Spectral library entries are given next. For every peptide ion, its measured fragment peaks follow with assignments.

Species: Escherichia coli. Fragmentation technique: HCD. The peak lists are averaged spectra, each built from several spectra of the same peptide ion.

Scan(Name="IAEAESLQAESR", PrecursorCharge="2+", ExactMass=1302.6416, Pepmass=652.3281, peak_mz=np.array([101.07,102.06,110.07,115.09,120.08,129.10,130.09,136.08,141.10,143.08,143.12,147.11,157.13,169.13,171.11,173.09,173.13,175.12,183.08,185.09,185.13,186.12,200.14,201.12,203.10,226.12,233.13,242.15,244.13,262.15,272.12,294.18,309.16,314.17,327.17,351.21,372.22,385.21,391.19,401.17,408.22,431.24,462.23,489.32,567.25,588.30,590.29,629.35,643.35,703.37,714.32,745.40,761.38,790.40,860.43,919.45,933.46,959.49,990.49,1060.54,1101.51,1119.53,1133.54,1190.57]), h=np.array([175,202,444,121,96,488,133,251,92,193,335,221,685,100,307,253,159,373,102,202,999,95,167,122,100,133,167,142,128,284,270,101,192,385,327,646,327,120,136,102,93,197,342,137,102,105,476,137,739,315,97,186,332,869,829,648,115,300,713,136,101,588,103,340]), label=["imm. Q","imm. E","","","","","","","","","","","a(2)","","","","SL-CO internal","y(1)","","","b(2)","","","SL internal","","","","LQ internal","","y(2)","AEA internal","","","b(3)","","","","b(4)","y(3)","AEAE internal","","","y(4)","","","","y(5)","","","y(6)","","","","y(7)","","y(8)","","","y(9)","","y(10)-H2O","y(10)","","y(11)"])
P(correct): 99%

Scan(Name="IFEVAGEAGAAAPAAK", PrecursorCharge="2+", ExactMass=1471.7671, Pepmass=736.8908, peak_mz=np.array([102.06,110.07,120.08,129.10,130.09,136.08,147.08,147.11,171.11,173.13,175.12,183.11,183.15,187.07,197.13,201.12,211.14,215.14,217.12,218.15,226.12,228.13,229.12,229.16,230.11,233.17,244.13,244.17,261.16,270.11,270.14,277.12,300.16,314.17,341.18,341.22,368.23,376.19,386.24,390.20,447.22,457.28,528.32,656.37,727.41,856.45,913.47,984.51,1083.58,1212.62]), h=np.array([56,126,364,261,63,112,56,131,62,61,78,79,68,43,53,162,91,62,138,102,80,79,97,53,81,605,141,86,660,67,74,273,69,291,120,184,60,188,999,554,148,214,129,319,290,101,539,480,165,123]), label=["imm. E","","imm. F","y(1)-H2O","y(1)-NH3","","","y(1)","VA internal","","","","","GE internal","","y(2)-NH3","","","","y(2)","","VAG internal","EV internal","","","a(2)","","","b(2)","","","FE internal","EVA internal","","","","y(4)-H2O","FEV internal","y(4)","b(3)","FEVA internal","y(5)","y(6)","y(8)","y(9)","y(10)","y(11)","y(12)","y(13)","y(14)"])
P(correct): 99%

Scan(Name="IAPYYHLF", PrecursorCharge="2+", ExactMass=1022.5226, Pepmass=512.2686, peak_mz=np.array([120.08,129.07,129.10,130.09,136.08,143.12,147.11,157.13,158.09,159.09,162.10,166.06,166.09,169.13,175.12,183.15,185.13,187.14,190.10,196.14,197.13,211.14,214.16,223.16,233.13,235.12,251.15,261.12,267.13,273.13,279.17,281.13,284.10,301.13,345.22,346.67,414.22,416.23,420.21,424.19,460.25,464.19,475.26,492.19,508.28,530.29,533.25,538.30,549.28,561.25,569.40,577.28,579.29,605.27,622.33,631.33,646.33,658.85,666.85,674.33,742.36,777.35,839.41,987.50]), h=np.array([787,93,125,99,240,68,124,999,86,84,96,68,238,70,345,174,424,100,82,78,257,78,68,236,463,98,505,339,182,281,150,252,84,576,463,144,282,432,393,318,223,603,121,337,152,78,496,505,69,760,88,185,191,86,69,184,148,76,266,246,260,186,123,339]), label=["imm. F","","","","imm. Y","","","a(2)","","","","","y(1)","","","","b(2)","","","","","","","","","","","","","","y(2)","","","","","","YHL internal","y(3)","y(6)++","PYY internal","","YYH internal","","","","","","","","PYYH internal","","YYHL internal","y(4)","","","","","","","PYYHL internal","y(5)","","y(6)",""])
P(correct): 99%